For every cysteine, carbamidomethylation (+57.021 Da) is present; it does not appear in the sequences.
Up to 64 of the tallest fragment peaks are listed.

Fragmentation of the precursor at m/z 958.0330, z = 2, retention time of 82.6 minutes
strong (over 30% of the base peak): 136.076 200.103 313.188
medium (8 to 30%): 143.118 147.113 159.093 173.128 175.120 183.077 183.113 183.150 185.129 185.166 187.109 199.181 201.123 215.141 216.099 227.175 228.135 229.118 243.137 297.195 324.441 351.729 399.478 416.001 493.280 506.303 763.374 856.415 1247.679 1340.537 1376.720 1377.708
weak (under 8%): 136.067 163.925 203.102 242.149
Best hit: AQLLIEGMIVSLETIER
Certainty: 0.90
Elemental formula: C84H147N21O27S
Theoretical neutral mass: 1914.0496 Da
Mass error: +1.0 ppm
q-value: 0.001
Neutral mass: 1914.051 Da
Stretches of unproven order: A1-Q2, G7-E16
Fragment annotation: 175.120 y1+, 183.077 b2-NH3+, 200.103 b2+, 313.188 b3+, 1247.679 y11+, 1376.720 y12+

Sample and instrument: Recorded for this sample: organism: Bacillus sp. The proteins had been digested by trypsin.